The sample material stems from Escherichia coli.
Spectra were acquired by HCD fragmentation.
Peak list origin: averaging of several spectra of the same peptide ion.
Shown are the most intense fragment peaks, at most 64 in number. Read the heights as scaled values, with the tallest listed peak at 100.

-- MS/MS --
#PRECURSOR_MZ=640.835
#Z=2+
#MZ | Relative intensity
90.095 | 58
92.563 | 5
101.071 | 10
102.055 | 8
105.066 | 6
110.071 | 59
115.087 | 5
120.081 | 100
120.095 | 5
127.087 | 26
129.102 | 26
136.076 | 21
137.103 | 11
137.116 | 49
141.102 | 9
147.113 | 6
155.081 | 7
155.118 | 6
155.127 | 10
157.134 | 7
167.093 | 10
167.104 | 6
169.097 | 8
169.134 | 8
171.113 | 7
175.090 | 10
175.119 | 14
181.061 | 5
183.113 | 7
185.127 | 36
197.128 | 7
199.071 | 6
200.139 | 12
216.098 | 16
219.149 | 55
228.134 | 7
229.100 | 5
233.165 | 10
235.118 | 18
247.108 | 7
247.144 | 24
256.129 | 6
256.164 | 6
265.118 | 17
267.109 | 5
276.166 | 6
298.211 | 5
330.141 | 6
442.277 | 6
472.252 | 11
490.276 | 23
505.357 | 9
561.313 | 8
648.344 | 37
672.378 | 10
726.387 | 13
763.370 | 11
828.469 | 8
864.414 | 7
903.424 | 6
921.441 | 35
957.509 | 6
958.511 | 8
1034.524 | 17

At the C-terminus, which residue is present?
That is arginine (R).

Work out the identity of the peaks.
y1 = 185.127, y2 = 256.164, y4 = 490.276, y5 = 561.313, y6 = 648.344, y7 = 763.370, y8 = 864.414, y9 = 921.441, y10 = 1034.524, b2 = 247.144, y9-18 = 903.424, a2 = 219.149, internal AP-28 = 141.102, internal AP = 169.097, internal LG = 171.113, internal PH = 235.118, internal SAP = 256.129, imm(H) = 110.071, imm(F) = 120.081

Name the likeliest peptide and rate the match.
VFLGTDSAPHAR(+10), probability 0.99